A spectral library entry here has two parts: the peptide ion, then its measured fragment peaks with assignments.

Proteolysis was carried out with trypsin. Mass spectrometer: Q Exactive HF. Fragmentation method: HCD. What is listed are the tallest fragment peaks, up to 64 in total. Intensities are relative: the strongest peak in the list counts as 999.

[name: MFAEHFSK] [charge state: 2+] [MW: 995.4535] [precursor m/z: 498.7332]
m/z        I          ion
================================
104.053    389        Imm-M
110.072    65         Imm-H
120.081    224        Imm-F
129.103    108        y1-H2O
130.066    16
130.086    55         y1-NH3
132.081    20
136.076    168
147.113    76         y1
175.120    88
206.100    269
209.083    86
209.108    51
215.104    19
219.113    22         int(FA)
221.105    15
234.145    84         y2
240.963    13
244.167    14
249.098    14         int(EH-H2O)
249.160    146
251.091    21
251.121    999        a2
251.144    18
257.139    17         int(HF-CO)
267.109    23         int(EH)
279.117    159        b2
285.134    77         int(HF)
288.204    14
302.074    54
338.145    175        int(AEH)
350.152    28         b3
359.680    21         y6^2
365.182    18
372.166    18         int(HFS)
381.212    115        y3
414.177    23         int(EHF)
433.214    140        y7^2
439.512    15
449.211    18
457.219    79
485.213    190        int(FAEH)
489.730    15         precursor-H2O^2
490.225    19         precursor-NH3^2
518.273    213        y4
519.284    21
571.320    31
572.248    65
604.286    57
616.256    19         b5
629.306    24         y5-H2O
632.287    87
646.232    13
647.314    136        y5
658.343    24
683.313    15
700.340    31         y6-H2O
718.352    711        y6
722.339    103
782.388    20
799.436    24
847.412    27         y7-H2O
865.423    395        y7
897.417    18
//
Conf.: 0.99